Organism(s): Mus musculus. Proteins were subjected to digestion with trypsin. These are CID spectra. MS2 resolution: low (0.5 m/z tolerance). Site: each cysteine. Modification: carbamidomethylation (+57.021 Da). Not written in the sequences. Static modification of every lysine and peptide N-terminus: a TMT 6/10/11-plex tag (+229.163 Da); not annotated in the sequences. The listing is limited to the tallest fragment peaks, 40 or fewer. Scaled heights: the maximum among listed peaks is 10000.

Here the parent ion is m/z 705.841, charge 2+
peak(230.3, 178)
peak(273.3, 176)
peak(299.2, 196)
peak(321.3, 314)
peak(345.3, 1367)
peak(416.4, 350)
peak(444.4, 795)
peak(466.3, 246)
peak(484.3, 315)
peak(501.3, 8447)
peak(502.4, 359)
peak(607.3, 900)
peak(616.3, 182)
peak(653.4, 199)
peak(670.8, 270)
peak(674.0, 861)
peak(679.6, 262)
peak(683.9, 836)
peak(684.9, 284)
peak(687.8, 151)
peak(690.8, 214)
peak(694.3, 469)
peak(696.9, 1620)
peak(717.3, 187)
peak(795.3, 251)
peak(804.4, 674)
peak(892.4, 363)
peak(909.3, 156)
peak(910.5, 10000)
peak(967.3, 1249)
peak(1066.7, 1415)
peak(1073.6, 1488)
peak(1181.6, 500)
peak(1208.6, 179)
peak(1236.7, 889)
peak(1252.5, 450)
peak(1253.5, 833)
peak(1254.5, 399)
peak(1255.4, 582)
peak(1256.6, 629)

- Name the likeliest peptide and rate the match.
  DVYSTDYYR
How sure: confident, 99%

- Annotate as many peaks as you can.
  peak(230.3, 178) ?
peak(273.3, 176) ?
peak(299.2, 196) ?
peak(321.3, 314) y2-NH3
peak(345.3, 1367) b1
peak(416.4, 350) a2
peak(444.4, 795) b2
peak(466.3, 246) ?
peak(484.3, 315) ?
peak(501.3, 8447) y3
peak(502.4, 359) y3 13C
peak(607.3, 900) b3
peak(616.3, 182) y4
peak(653.4, 199) ?
peak(670.8, 270) ?
peak(674.0, 861) ?
peak(679.6, 262) ?
peak(683.9, 836) ?
peak(684.9, 284) ?
peak(687.8, 151) ?
peak(690.8, 214) ?
peak(694.3, 469) b4
peak(696.9, 1620) precursor-H2O²⁺
peak(717.3, 187) ?
peak(795.3, 251) b5
peak(804.4, 674) y6
peak(892.4, 363) b6-H2O
peak(909.3, 156) ?
peak(910.5, 10000) b6
peak(967.3, 1249) y7
peak(1066.7, 1415) y8
peak(1073.6, 1488) b7
peak(1181.6, 500) ?
peak(1208.6, 179) ?
peak(1236.7, 889) b8
peak(1252.5, 450) ?
peak(1253.5, 833) ?
peak(1254.5, 399) ?
peak(1255.4, 582) ?
peak(1256.6, 629) ?

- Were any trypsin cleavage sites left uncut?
  It has none.

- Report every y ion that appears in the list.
  y3, y4, y6, y7 and y8.

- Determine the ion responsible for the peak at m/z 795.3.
  Identity of m/z 795.3: b5 - the first 5 residues (DVYST), charge 1+.